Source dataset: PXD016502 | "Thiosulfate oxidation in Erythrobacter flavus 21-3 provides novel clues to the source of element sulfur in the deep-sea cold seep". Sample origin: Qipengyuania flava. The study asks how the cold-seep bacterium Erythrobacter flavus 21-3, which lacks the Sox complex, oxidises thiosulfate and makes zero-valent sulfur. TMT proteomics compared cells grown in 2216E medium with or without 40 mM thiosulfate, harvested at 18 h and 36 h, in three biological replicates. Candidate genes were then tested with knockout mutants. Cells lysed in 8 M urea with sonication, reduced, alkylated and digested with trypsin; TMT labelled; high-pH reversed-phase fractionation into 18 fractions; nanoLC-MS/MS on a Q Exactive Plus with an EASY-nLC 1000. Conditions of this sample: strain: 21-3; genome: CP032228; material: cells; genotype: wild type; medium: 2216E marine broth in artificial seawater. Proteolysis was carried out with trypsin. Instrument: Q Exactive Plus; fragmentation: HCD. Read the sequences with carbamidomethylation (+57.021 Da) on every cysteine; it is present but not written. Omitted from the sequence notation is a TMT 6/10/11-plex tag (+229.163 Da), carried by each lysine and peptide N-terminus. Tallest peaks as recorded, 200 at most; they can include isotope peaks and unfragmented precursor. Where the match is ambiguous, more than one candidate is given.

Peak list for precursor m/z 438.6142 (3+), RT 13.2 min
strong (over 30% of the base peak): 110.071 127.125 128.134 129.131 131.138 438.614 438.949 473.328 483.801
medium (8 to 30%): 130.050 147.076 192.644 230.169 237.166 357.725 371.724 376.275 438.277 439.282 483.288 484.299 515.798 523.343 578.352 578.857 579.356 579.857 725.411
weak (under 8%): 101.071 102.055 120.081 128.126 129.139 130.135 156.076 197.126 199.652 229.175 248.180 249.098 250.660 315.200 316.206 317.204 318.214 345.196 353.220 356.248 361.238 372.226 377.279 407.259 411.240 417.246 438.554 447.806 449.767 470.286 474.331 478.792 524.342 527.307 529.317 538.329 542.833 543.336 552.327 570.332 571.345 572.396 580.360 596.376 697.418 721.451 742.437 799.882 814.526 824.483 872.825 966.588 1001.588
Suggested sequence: NRLEVPK
Assignment confidence: 95%
Alternative assignments: none
Elemental formula: C53[13C]8H106N14[15N]2O15; Calculated mass: 1312.8233 Da; Precursor error: -1.9 ppm; Explained intensity: 58%; Bonds covered: 4 of 6; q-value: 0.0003; Protein: Large ribosomal subunit protein uL5 (rplE, A0A222ETJ1); Location: 28-34; Organism: Qipengyuania flava; Residues the ladder does not order: N1-R2, L3-E4
Interpreted peaks:
102.055: immonium E
127.125: tag reporter
128.126: tag reporter
128.134: tag reporter
129.131: tag reporter
129.139: tag reporter
130.135: tag reporter
131.138: tag reporter
230.169: cleaved tag
237.166: y2++
250.660: b2++
371.724: b4++
372.226: b4++ isotope
376.275: y1
377.279: y1 isotope
438.614: parent+++
438.949: parent+++ isotope
439.282: parent+++ 2nd isotope
473.328: y2
474.331: y2 isotope
483.288: b2-NH3
572.396: y3
596.376: b3-NH3
725.411: b4-NH3
742.437: b4
814.526: y5
824.483: b5-NH3